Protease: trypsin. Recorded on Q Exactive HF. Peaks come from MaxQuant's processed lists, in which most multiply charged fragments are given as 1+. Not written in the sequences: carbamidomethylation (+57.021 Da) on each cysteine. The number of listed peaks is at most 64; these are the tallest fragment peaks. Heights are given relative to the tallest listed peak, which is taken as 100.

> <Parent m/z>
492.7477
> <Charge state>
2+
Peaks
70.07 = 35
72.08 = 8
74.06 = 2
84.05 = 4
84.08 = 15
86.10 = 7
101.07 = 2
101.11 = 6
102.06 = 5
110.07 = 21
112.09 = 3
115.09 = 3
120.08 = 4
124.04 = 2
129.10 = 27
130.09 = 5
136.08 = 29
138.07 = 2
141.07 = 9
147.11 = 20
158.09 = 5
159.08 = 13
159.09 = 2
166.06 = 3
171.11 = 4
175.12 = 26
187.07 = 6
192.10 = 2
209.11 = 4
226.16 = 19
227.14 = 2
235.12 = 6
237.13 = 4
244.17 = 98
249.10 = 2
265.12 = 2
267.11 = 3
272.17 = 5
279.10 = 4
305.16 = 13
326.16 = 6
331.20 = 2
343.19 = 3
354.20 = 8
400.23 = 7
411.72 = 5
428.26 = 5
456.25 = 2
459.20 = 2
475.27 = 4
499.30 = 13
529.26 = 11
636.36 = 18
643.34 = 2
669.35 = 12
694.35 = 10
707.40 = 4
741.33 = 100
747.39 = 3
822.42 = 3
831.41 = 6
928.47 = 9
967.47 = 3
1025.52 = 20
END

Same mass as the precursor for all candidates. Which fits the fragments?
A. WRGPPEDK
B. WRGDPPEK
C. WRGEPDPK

(C)

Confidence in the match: 0.95
What each peak is: immonium P 70.07, immonium E-H2O 84.05, immonium K-NH3 84.08, immonium K 101.11, immonium E 102.06, immonium R-NH3 112.09, y(1)-H2O 129.10, y(1)-NH3 130.09, y(1) 147.11, int GE-CO 159.08, immonium W 159.09, int GE 187.07, y(2)-H2O 226.16, y(2)-NH3 227.14, y(2) 244.17, b(2)-NH3 326.16, b(2) 343.19, y(4) 456.25, b(4) 529.26, b(6) 741.33